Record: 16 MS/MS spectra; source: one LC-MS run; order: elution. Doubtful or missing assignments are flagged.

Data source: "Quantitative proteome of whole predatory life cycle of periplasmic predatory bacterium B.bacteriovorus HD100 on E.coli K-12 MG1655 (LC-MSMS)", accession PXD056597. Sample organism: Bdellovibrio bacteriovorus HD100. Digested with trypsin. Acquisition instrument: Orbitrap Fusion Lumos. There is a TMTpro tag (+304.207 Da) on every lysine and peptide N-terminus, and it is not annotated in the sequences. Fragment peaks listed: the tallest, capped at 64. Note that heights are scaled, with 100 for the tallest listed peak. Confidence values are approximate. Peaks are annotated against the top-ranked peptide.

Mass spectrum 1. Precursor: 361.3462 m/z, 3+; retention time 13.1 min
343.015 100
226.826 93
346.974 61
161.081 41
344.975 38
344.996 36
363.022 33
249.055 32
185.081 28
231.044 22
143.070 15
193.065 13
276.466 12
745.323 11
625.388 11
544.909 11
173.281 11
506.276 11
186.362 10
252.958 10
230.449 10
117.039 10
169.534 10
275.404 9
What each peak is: nothing assigned
Top hit: unidentified

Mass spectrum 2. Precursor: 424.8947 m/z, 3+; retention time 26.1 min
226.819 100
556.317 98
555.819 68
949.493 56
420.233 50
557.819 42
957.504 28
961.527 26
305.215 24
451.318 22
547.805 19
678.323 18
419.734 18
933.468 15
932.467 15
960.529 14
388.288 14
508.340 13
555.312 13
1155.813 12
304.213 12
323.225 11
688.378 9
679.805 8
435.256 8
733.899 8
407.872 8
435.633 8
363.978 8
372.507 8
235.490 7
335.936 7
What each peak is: nothing assigned
Top hit: unknown

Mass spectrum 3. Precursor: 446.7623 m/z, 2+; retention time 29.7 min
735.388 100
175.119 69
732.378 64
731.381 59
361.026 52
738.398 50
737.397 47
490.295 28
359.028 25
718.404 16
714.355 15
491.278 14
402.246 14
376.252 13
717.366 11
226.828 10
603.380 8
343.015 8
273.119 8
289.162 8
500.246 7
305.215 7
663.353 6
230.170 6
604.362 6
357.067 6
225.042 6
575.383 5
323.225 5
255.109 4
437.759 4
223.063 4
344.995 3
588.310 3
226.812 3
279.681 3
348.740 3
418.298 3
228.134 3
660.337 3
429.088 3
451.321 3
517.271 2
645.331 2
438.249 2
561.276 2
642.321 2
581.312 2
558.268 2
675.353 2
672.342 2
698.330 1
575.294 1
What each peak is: nothing assigned
Top hit: not identified

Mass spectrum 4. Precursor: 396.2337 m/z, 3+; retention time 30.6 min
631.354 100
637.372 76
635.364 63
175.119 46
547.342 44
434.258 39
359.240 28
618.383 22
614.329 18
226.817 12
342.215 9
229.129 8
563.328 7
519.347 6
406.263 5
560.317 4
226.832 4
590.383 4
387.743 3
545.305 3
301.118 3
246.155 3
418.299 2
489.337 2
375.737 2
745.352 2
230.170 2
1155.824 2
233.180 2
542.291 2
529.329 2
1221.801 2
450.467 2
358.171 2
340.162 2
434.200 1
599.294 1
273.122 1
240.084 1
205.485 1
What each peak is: nothing assigned
Top hit: none found

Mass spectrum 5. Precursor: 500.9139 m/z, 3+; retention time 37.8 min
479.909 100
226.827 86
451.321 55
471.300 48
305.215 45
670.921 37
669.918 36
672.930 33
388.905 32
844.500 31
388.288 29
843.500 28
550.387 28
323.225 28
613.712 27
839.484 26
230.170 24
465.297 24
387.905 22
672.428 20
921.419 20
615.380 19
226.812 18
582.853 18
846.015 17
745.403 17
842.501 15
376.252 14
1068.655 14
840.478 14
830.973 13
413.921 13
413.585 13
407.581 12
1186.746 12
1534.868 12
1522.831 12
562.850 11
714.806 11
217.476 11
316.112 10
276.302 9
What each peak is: nothing assigned
Top hit: no confident match

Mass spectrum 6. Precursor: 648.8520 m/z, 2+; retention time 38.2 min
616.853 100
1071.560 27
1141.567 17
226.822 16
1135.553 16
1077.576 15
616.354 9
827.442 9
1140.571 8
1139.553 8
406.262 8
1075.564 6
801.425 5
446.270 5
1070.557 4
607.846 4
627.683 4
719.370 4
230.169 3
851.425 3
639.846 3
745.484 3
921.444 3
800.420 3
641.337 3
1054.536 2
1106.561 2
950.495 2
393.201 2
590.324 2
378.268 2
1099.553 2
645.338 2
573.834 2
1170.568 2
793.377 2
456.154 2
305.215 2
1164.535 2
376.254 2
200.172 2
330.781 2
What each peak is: [(446.270, "y4"), (590.324, "y6 +SG"), (719.370, "y7 +E"), (921.444, "y9 +AM"), (376.254, "b1 +A"), (851.425, "b6"), (950.495, "b7 +V"), (639.846, "precursor-H2O(2+)"), (305.215, "whole tag")]
Top hit: AAMESGVATR [0.55]

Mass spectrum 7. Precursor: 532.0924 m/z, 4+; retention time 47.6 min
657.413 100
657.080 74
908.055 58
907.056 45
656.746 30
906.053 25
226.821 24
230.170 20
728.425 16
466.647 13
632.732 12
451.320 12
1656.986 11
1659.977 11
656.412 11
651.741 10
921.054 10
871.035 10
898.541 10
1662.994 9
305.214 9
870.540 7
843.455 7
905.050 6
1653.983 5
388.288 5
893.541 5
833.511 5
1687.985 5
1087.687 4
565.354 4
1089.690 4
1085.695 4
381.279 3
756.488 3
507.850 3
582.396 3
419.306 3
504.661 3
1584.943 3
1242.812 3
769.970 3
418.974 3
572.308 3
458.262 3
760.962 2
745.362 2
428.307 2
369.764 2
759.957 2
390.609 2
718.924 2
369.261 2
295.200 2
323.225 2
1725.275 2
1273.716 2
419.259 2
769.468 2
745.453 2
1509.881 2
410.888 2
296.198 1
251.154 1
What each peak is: [(451.320, "y1 +K"), (728.425, "y3 +NY"), (843.455, "y4 +D"), (369.261, "b1(2+) +K"), (390.609, "b2(3+) +K"), (428.307, "b3(3+) +I"), (466.647, "b4(3+) +D"), (756.488, "b5(2+) +N"), (504.661, "b5(3+)"), (305.214, "whole tag")]
Top hit: KKIDNYK [0.85]

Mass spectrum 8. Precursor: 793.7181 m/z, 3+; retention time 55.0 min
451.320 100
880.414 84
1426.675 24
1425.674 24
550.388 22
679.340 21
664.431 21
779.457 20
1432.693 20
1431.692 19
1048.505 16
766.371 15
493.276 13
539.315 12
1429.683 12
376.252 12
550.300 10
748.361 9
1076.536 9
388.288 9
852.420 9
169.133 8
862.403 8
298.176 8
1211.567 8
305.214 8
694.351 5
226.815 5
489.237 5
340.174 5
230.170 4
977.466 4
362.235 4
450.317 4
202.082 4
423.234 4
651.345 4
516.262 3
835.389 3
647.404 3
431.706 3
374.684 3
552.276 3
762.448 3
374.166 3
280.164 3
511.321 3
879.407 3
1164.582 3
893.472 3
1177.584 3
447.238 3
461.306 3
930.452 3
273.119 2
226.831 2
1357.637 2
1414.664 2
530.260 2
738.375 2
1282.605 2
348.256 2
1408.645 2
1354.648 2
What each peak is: nothing assigned
Top hit: no reliable match
A peptide near this m/z would explain some peaks: AYPQEAAEFTR (2+, m/z 793.91): y3 423.234, b2 539.315, y4 552.276, y6 694.351, b5 893.472, y9 1048.505, b8 1164.582, y10 1211.567

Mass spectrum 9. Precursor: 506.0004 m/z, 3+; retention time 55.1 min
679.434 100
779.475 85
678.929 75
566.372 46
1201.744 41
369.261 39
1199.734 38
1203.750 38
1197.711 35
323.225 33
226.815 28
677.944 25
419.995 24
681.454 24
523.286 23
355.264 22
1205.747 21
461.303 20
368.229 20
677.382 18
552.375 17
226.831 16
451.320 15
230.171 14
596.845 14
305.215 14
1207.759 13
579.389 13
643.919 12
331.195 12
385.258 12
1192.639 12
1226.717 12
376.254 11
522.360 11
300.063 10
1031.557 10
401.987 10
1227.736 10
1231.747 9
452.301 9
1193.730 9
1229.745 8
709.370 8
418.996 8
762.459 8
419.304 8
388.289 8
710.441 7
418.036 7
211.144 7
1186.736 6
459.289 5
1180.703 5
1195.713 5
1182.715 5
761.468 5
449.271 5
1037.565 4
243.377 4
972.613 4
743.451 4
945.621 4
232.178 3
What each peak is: nothing assigned
Top hit: no reliable match

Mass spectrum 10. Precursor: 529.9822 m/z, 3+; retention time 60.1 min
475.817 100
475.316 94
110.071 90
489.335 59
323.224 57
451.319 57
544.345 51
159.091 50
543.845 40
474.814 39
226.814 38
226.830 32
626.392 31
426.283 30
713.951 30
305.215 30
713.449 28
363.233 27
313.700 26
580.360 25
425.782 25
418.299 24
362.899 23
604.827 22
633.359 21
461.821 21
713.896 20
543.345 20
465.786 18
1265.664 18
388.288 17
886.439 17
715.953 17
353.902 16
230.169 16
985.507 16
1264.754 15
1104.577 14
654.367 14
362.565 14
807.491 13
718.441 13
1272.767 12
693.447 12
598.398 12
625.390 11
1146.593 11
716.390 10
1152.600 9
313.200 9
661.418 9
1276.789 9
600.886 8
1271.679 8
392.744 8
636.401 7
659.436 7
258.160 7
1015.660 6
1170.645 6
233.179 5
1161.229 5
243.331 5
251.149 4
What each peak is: nothing assigned
Top hit: unknown

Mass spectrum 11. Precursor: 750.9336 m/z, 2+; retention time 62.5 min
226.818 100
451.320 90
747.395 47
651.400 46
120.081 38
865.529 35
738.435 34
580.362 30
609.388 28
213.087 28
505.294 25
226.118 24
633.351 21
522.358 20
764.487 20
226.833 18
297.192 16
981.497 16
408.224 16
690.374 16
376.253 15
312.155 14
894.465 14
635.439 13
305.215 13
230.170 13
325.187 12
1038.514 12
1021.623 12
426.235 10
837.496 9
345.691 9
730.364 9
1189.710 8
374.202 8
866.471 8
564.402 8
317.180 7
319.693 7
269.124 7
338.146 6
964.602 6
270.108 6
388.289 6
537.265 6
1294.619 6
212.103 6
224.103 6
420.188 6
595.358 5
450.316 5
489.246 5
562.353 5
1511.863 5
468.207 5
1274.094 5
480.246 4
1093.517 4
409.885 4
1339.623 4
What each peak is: nothing assigned
Top hit: no reliable match

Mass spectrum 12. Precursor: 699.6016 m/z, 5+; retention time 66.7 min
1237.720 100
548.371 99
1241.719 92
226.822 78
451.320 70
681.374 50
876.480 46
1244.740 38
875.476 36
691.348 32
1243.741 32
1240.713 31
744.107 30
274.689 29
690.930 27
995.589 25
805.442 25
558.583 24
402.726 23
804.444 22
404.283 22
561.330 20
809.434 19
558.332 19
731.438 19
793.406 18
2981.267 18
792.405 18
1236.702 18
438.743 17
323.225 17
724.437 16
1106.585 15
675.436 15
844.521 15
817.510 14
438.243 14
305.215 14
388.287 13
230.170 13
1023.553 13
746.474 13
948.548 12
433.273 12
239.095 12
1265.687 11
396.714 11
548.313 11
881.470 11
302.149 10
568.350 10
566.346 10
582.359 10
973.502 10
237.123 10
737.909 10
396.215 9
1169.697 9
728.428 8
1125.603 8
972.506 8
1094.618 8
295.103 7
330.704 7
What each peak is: nothing assigned
Top hit: unknown

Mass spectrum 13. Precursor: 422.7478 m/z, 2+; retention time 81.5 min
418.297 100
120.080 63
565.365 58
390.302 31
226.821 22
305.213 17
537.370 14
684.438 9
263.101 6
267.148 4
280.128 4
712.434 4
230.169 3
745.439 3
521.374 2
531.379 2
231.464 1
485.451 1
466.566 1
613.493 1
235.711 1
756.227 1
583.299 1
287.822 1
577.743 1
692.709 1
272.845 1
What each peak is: nothing assigned
Top hit: not identified

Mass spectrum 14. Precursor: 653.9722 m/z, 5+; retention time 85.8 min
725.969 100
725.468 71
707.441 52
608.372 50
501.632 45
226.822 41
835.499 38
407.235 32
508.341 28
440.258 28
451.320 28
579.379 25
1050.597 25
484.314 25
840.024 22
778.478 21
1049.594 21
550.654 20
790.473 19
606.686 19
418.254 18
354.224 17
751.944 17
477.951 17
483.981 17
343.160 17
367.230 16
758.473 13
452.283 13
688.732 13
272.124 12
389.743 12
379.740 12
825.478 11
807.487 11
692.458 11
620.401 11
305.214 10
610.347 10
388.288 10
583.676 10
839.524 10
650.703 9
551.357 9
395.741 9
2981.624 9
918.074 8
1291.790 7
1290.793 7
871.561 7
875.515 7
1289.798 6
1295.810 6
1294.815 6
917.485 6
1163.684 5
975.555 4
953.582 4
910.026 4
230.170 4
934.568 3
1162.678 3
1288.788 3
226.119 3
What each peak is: [(451.320, "y1 +K"), (508.341, "y2 +G"), (367.230, "y4(2+) +PQ"), (790.473, "y5 +G"), (395.741, "y5(2+)"), (610.347, "b5(2+)"), (407.235, "b5(3+)"), (440.258, "b6(3+) +V"), (477.951, "b7(3+) +I"), (751.944, "b8(2+) +A"), (501.632, "b8(3+)"), (825.478, "b9(2+) +F"), (550.654, "b9(3+)"), (583.676, "b10(3+) +V"), (975.555, "b12(2+) +SN"), (650.703, "b12(3+)"), (343.160, "internal-ENV"), (305.214, "whole tag")]
Top hit: ETKHDVIAFVSNLAENVGPQGK [0.98]
Likely co-fragmented peptide: FVGVAGVDLPLKDLQK (4+, m/z 653.66): y2 579.379, b3 608.372, y3 692.458, b4 707.441, b5 778.478, y4 807.487, b6 835.499, b7 934.568, b8 1049.594, b9 1162.678

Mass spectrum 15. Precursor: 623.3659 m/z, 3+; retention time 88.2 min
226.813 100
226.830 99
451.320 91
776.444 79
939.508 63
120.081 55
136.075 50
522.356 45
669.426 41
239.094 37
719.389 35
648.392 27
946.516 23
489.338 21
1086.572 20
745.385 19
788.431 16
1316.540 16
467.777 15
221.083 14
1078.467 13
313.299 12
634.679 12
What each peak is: [(451.320, "y1 +K"), (522.356, "y2 +A"), (669.426, "y3 +F"), (648.392, "b3 +TLE"), (776.444, "b5 +AG"), (939.508, "b6 +Y"), (1086.572, "b7 +F"), (120.081, "Imm-F"), (136.075, "Imm-Y")]
Top hit: TLEAGYFLFAK [0.95]

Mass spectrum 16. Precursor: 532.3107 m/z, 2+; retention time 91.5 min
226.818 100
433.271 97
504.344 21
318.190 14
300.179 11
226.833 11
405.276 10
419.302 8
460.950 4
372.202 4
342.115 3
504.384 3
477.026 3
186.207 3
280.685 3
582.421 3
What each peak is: nothing assigned
Top hit: no reliable match